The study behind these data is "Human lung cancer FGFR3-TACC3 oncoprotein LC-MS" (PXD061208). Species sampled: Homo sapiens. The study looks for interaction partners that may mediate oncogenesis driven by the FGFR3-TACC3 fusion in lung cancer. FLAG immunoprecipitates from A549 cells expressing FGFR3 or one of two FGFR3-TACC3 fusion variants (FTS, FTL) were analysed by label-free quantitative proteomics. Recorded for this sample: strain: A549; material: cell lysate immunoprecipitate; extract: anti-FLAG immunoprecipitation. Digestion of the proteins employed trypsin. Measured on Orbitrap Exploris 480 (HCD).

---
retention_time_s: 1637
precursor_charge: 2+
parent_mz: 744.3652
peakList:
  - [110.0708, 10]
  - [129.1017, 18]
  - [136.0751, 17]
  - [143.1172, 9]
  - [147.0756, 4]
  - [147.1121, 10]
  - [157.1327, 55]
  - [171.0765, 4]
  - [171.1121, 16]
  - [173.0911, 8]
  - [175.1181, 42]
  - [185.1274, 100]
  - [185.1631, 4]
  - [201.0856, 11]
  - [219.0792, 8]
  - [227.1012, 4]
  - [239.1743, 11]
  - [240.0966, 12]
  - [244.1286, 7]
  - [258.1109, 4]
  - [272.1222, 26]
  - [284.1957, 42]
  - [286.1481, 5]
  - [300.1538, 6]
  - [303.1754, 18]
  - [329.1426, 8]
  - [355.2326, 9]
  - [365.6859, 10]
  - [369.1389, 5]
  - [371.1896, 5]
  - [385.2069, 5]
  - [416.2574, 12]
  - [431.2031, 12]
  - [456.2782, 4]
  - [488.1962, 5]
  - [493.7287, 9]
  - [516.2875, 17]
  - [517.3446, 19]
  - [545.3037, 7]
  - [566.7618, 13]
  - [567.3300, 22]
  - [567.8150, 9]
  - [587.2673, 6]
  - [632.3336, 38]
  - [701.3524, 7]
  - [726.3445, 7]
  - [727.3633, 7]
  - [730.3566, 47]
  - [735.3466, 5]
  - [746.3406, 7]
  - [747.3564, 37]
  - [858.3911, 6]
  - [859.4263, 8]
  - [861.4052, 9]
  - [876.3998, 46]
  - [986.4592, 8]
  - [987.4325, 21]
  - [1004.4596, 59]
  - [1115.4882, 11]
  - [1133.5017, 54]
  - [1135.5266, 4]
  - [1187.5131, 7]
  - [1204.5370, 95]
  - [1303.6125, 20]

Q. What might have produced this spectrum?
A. ALVAEQEDSEIQR
Confidence: 99%

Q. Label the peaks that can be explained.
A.
143.1172	int VA-28
157.1327	a2
171.1121	int VA
173.0911	int AE-28
175.1181	y1
185.1274	b2
201.0856	int AE
284.1957	b3
286.1481	y2-17
300.1538	int VAE
303.1754	y2
329.1426	int AEQ
355.2326	b4
371.1896	int EIQ
416.2574	y3
493.7287	y8-18^2
545.3037	y4
632.3336	y5
747.3564	y6
858.3911	y7-18
876.3998	y7
987.4325	y8-17
1004.4596	y8
1115.4882	y9-18
1133.5017	y9
1187.5131	y10-17
1204.5370	y10
1303.6125	y11